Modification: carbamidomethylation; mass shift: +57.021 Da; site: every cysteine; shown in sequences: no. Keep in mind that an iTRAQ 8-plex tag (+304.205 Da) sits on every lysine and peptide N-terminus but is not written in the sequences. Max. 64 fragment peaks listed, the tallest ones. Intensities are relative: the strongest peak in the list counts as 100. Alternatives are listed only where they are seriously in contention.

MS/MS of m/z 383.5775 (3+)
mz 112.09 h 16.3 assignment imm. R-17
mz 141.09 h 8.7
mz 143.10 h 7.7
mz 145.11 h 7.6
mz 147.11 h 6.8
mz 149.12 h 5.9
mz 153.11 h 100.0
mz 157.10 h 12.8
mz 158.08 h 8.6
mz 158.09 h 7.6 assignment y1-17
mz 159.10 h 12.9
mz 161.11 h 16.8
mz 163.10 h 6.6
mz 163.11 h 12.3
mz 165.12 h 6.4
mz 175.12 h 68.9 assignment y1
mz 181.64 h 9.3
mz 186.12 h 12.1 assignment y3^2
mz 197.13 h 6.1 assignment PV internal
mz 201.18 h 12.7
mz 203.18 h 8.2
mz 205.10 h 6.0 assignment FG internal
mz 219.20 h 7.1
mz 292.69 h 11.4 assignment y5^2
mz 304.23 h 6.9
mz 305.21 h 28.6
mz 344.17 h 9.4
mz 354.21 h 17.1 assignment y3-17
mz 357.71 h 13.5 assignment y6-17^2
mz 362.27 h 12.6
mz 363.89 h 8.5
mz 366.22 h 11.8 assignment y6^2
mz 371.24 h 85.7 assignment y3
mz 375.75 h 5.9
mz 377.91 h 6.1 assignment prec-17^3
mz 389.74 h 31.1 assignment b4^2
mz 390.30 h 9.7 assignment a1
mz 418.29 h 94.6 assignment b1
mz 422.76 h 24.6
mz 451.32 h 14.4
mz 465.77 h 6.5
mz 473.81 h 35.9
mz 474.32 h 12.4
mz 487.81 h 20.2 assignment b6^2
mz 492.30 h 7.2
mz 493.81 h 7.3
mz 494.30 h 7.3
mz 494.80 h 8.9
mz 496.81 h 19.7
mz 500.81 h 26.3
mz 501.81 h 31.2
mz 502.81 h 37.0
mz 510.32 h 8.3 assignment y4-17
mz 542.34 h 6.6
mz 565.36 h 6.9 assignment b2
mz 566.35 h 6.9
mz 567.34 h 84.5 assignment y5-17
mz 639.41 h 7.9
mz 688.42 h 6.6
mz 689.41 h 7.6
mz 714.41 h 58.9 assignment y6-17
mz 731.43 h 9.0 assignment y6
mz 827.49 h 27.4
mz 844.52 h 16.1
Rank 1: LFGRPVR
Chance of being right: 0.85
Chemical formula: C46[13C]7H89N16[15N]O11
Calculated mass: 1147.7133 Da
Matched intensity: 48%
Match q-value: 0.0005
Protein: RRM domain-containing protein (PTTT1_LOCUS17365, A0A8J9S3E9)
Protein positions: 80-86
Organism: Phaeodactylum tricornutum
Measured neutral mass: 1147.711 Da

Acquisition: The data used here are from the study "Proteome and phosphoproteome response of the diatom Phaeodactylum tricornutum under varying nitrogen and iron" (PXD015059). The biological source of the sample is Phaeodactylum tricornutum. Sample details: material: cells. Proteins were proteolysed with trypsin. Acquisition was done on LTQ Orbitrap Velos.